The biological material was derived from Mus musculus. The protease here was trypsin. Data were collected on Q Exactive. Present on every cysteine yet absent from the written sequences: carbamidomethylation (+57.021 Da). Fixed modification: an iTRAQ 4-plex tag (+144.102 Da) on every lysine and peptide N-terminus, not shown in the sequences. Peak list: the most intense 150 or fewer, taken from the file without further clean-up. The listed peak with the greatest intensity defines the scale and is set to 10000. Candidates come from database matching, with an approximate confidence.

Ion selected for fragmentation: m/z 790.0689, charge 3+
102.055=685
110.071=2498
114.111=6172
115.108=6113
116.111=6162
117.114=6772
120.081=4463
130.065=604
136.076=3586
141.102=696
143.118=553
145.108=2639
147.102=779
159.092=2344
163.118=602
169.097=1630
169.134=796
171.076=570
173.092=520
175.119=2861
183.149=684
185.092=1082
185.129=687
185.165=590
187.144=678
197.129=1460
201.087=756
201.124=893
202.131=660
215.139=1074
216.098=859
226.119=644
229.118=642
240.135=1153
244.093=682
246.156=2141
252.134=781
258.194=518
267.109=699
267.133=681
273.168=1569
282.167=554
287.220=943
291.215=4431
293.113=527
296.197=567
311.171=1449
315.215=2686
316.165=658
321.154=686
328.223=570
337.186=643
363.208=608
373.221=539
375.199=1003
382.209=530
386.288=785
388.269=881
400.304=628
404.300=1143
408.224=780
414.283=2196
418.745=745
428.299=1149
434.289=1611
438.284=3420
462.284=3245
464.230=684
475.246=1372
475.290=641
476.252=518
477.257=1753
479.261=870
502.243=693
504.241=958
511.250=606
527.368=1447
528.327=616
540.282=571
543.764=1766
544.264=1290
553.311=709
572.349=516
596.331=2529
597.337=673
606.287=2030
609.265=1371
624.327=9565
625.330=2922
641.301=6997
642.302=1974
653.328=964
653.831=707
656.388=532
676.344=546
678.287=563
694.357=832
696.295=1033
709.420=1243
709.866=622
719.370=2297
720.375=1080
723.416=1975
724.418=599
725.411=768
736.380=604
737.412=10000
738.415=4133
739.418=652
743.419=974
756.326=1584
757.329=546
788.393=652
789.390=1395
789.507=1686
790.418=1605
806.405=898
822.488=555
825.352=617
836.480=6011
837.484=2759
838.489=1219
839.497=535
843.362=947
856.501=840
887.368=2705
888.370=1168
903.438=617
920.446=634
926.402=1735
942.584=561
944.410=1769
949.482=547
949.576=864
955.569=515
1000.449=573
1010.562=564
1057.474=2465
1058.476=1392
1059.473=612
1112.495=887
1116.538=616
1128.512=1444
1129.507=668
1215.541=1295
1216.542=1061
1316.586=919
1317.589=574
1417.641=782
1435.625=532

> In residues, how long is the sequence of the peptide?
Number of residues: 19.

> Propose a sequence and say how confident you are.
#1 YADDSFTPAFVSTVGIDFK, 99%

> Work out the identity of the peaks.
| m/z | ion |
|---|---|
| 117.114 | reporter ion |
| 114.111 | reporter ion |
| 116.111 | reporter ion |
| 115.108 | reporter ion |
| 120.081 | F immonium |
| 291.215 | y1 |
| 136.076 | Y immonium |
| 438.284 | y2 |
| 145.108 | whole tag |
| 723.416 | y5 |
| 944.410 | b7 |
| 926.402 | b7-H2O |
| 609.265 | b4 |
| 696.295 | b5 |
| 843.362 | b6 |
| 1112.495 | b9 |
| 553.311 | y3 |
| 825.352 | b6-H2O |
| 724.418 | y5 isotope |
| 1010.562 | y8 |
| 678.287 | b5-H2O |
| 822.488 | y6 |

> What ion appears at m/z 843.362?
m/z 843.362 represents b6, namely the first 6 residues (YADDSF), charge 1+.